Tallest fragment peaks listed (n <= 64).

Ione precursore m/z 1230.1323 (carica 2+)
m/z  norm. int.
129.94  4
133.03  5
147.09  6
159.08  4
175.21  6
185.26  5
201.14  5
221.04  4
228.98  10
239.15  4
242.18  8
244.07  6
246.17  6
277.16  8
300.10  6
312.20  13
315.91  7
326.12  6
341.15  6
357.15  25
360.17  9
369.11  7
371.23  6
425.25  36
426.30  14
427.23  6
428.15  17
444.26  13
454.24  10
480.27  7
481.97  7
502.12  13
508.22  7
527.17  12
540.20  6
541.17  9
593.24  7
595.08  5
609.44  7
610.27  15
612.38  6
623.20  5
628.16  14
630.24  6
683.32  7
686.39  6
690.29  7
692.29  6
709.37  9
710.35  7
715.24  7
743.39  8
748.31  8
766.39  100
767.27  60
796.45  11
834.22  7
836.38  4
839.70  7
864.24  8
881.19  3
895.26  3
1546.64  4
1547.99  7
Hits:
1) WSIDQLAVINPVEIDPEDIHR, high
Modified residues: none; Formula: C110H171N29O35; Theoretical neutral mass: 2458.2492 Da; Precursor error: +0.3 ppm; Bonds covered: 9 of 20; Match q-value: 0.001
Fragment assignments:
175.21 y1
246.17 a2
312.20 y2
369.11 b3-H2O
425.25 y3
502.12 b4
540.20 y4
630.24 b5
743.39 b6
748.31 y6-H2O
766.39 y6
767.27 y6 M+1
796.45 b7-H2O
1546.64 y13

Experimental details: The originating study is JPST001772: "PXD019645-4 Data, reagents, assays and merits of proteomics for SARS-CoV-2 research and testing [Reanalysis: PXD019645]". The peptides result from digestion with trypsin. Run on Orbitrap Fusion Lumos. MS2 resolution: low (0.5 m/z tolerance).